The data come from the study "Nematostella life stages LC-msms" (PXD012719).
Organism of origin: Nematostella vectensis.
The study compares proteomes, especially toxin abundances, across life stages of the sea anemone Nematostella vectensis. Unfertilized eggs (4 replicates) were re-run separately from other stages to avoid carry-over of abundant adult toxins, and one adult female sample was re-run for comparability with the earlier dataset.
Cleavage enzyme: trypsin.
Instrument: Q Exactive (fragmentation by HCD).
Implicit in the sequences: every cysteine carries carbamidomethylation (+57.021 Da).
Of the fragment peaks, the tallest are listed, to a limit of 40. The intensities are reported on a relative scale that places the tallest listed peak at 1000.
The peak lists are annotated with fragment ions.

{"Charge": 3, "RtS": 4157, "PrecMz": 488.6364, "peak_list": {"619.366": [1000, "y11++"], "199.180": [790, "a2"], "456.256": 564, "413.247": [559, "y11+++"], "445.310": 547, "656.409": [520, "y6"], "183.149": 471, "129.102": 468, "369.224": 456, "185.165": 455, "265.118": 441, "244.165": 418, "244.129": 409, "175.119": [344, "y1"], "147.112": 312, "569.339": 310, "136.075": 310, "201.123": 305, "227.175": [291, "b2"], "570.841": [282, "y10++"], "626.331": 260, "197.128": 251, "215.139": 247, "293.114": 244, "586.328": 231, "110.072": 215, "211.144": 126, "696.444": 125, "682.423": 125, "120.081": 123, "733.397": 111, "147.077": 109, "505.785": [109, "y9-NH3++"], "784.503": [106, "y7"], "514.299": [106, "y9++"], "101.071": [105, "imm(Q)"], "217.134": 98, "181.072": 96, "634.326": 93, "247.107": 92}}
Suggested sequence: ILPLQDKPLATVR
Certainty: 0.99
Next best: none
PTMs: none; Formula: C67H118N18O18; Calculated mass: 1462.8871 Da; Matched intensity: 34%; Backbone bonds with an ion: 6 of 12; Protein: MACPF domain-containing protein (NEMVEDRAFT_v1g196264, A7RF42); Position in protein: 543-555; Organism: Nematostella vectensis; Neutral mass: 1462.887 Da; Order not shown by the fragments: Q5-D6, P8-V12